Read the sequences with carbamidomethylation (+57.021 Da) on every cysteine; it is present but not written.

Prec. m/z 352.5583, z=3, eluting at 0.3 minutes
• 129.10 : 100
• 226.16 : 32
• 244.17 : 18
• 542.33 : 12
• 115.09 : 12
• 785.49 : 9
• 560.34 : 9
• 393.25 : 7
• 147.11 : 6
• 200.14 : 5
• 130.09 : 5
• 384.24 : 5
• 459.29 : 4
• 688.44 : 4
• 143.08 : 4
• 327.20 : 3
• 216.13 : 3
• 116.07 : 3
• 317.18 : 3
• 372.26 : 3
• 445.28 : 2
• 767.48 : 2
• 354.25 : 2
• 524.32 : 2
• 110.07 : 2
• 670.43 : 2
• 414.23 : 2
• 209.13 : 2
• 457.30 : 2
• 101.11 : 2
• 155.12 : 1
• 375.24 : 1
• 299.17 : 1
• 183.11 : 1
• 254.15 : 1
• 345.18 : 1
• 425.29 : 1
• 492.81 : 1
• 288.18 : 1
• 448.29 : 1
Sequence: AAKPKTSKPK
Confidence: secure
Not ruled out: n/a
PTMs: none; Elemental formula: C47H86N14O13; Calculated mass: 1054.6499 Da; Explained intensity: 91%; Bonds covered: 9 of 9; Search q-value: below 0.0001; Taxon: Mus musculus; Precursor neutral mass: 1054.653 Da
Annotated peaks:
ion	m/z
imm(K)	101.11
a2	115.09
y1-H2O	129.10
y1-NH3	130.09
b2	143.08
y1	147.11
y2-H2O	226.16
y2	244.17
b3-NH3	254.15
int KTS-H2O	299.17
int KTS	317.18
int PKT	327.20
y3-H2O	354.25
y3	372.26
y7-H2O²⁺	384.24
y7²⁺	393.25
int PKTS	414.23
int AKPK	425.29
int KTSK	445.28
y8-H2O²⁺	448.29
y8²⁺	457.30
y4	459.29
y9²⁺	492.81
y5-H2O	542.33
y5	560.34
y6-H2O	670.43
y6	688.44
y7-H2O	767.48
y7	785.49

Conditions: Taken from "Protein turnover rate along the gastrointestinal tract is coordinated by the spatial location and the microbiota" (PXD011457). Material from Mus musculus was analysed. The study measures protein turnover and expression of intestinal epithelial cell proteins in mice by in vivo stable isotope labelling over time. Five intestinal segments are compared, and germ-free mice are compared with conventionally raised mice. Digestion of the proteins employed trypsin. Fragmentation by HCD.